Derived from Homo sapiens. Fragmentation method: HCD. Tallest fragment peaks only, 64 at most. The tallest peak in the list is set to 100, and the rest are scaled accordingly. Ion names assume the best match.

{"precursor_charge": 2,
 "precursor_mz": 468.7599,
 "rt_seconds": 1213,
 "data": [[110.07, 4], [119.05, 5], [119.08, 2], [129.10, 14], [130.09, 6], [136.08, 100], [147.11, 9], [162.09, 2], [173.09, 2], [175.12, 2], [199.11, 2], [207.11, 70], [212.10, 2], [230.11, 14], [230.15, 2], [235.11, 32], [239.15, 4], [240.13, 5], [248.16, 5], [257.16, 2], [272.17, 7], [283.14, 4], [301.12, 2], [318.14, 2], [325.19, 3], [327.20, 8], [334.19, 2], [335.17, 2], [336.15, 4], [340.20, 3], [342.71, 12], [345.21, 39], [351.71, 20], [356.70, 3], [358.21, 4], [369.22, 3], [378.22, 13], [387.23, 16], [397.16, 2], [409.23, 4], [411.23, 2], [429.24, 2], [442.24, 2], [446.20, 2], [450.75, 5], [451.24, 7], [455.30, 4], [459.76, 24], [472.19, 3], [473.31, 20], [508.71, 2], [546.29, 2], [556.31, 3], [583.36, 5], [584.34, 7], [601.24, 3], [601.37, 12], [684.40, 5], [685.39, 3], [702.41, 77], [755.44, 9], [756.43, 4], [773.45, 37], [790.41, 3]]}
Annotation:
147.11	y1 +K
248.16	y2 +T
345.21	y3 +P
473.31	y4 +K
601.37	y5 +Q
702.41	y6 +T
351.71	y6^2
773.45	y7 +A
387.23	y7^2
235.11	b2 +YA
336.15	b3 +T
790.41	b7
129.10	y1-18
130.09	y1-17
230.15	y2-18
327.20	y3-18
583.36	y5-18
584.34	y5-17
684.40	y6-18
685.39	y6-17
342.71	y6-18^2
755.44	y7-18
378.22	y7-18^2
318.14	b3-18
446.20	b4-18
207.11	a2
459.76	precursor-18^2
173.09	int. AT
199.11	int. PT
212.10	int. TQ-18
230.11	int. TQ
257.16	int. QK
340.20	int. TQK-18
358.21	int. TQK
136.08	immonium Y
Candidate sequences:
- YATQKPTK | very strong
Modifications: none
Formula: C42H69N11O13
Calculated mass: 935.5076 Da
Error: -2.5 ppm
Intensity explained: 87%
Taxon: Homo sapiens
Measured neutral mass: 935.505 Da
Stretches of unproven order: none